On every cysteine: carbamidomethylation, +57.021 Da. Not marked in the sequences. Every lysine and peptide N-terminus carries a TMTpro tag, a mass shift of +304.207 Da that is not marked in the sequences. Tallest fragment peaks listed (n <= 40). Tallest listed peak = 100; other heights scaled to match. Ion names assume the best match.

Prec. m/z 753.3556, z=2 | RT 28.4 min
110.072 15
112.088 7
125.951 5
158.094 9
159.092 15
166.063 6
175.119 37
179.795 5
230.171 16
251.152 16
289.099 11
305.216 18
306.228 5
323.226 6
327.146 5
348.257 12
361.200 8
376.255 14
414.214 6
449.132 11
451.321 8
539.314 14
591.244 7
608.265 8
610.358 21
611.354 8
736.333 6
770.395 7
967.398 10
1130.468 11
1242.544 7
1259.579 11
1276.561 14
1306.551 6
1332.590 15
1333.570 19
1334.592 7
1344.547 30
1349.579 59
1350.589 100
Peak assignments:
y1: 175.119
y2: 361.200
y4: 608.265
y5: 736.333
y7: 967.398
y8: 1130.468
b1: 376.255
b2: 539.314
b3: 610.358
b4: 770.395
y1-NH3: 158.094
y4-NH3: 591.244
a1: 348.257
CQC internal: 449.132
imm. R-NH3: 112.088
imm. W: 159.092
tag ion: 305.216
Possible identities:
#1 AYACQCSWR: confident
PTMs: only the fixed ones; Formula: C58[13C]7H97N17[15N]2O18S2; Calculated mass: 1504.6876 Da; Mass error: +6.0 ppm; Explained intensity: 36%; Bonds covered: 7 of 8; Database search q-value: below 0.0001; Neutral mass: 1504.697 Da; Residues whose order the peaks leave open: C6-S7

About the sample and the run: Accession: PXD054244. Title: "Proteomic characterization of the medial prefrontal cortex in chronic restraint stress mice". The specimen is from Mus musculus. Conditions of this sample: material: medial prefrontal cortex. Digestion: trypsin. Spectra were acquired on Orbitrap Fusion Lumos.